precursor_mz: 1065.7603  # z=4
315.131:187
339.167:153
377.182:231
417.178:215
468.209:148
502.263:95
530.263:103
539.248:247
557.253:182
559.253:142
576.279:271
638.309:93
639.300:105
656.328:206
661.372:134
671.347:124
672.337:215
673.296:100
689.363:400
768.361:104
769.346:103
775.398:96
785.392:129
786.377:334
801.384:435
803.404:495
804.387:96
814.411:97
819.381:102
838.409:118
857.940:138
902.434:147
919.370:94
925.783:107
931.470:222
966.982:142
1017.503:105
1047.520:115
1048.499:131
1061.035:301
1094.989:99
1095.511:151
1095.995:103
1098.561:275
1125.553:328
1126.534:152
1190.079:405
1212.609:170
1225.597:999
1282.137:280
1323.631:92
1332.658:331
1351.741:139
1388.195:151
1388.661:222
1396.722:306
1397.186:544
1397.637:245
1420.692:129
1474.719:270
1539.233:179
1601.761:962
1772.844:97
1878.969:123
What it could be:
1. ELNEAVYSNYEGVQTIAEESTAFSGVSRPVEHGGLGFGMK, fairly confident
PTMs: none; Molecular formula: C186H283N49O64S; Monoisotopic mass: 4259.0117 Da; Precursor error: +0.1 ppm; Share of listed intensity explained: 43%; Backbone bonds with an ion: 16 of 39; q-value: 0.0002; Measured neutral mass: 4259.012 Da
Peak annotations: 814.411 = y(16)++ | 857.940 = y(17)++ | 931.470 = y(18)++ | 966.982 = y(19)++ | 1017.503 = y(20)++ | 1061.035 = y(21)++ | 1125.553 = y(22)++ | 1190.079 = y(23)++ | 1225.597 = y(24)++ | 1282.137 = y(25)++ | 1332.658 = y(26)++ | 1474.719 = y(29)++ | 1539.233 = y(30)++ | 557.253 = b(5) | 656.328 = b(6) | 819.381 = b(7) | 1323.631 = y(26)-H2O++ | 1388.195 = y(27)-NH3++ | 339.167 = b(3)-H2O | 468.209 = b(4)-H2O | 539.248 = b(5)-H2O | 638.309 = b(6)-H2O | 639.300 = b(6)-NH3 | 801.384 = b(7)-H2O | 315.131 = int(NEA)

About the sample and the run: Species sampled: Maribacter sp. MAR_2009_72. Experimental condition: strain: MAR_2009_72 (DSM 29384); material: cells; medium: HaHa_100V with 0.3 g/L casamino acids; treatment: galactose; dose: 2 g/L; time: harvest at OD600 0.25. The peptides come from proteins digested with trypsin. The spectra come from Q Exactive HF, and fragmentation was by HCD.